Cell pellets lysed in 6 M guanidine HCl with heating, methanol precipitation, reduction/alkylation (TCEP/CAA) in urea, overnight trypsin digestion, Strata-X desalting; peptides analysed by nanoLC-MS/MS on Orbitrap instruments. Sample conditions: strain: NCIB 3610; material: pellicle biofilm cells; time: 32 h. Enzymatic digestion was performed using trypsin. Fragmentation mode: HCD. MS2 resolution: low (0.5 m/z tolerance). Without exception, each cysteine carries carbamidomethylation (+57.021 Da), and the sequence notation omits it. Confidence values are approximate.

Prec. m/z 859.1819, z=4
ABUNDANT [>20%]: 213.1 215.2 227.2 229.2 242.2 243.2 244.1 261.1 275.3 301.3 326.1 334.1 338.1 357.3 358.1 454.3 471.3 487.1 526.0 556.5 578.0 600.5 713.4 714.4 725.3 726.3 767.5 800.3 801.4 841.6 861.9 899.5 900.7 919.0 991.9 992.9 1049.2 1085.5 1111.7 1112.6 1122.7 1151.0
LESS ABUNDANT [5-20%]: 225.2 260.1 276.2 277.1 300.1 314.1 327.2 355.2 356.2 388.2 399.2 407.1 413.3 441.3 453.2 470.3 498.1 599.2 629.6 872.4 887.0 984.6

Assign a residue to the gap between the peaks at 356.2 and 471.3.
The match is aspartate (D): gap 115.1, residue mass 115.0.

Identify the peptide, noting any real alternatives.
EILDQGM[+15.9949]ESDGFIFNLGHGVFPDVSPEVLKK
Match confidence: 99%
Not ruled out: none close

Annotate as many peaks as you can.
y2 at 275.3; y3 at 388.2; y6 at 713.4; y6++ at 357.3; y7 at 800.3; y8 at 899.5; y10 at 1111.7; y10++ at 556.5; y16++ at 861.9; y17++ at 919.0; y18++ at 991.9; y21++ at 1151.0; y21+++ at 767.5; b2 at 243.2; b3 at 356.2; b4 at 471.3; b5 at 599.2; y4-NH3 at 470.3; b2-H2O at 225.2; b3-H2O at 338.1; b4-H2O at 453.2; a2 at 215.2; y6 isotope at 714.4; y7 isotope at 801.4; y10 isotope at 1112.6

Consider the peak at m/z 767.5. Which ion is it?
The ion y21+++ accounts for m/z 767.5: the last 21 residues (GFIFNLGHGVFPDVSPEVLKK), charge 3+.

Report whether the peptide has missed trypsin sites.
Yes, 1: after K30.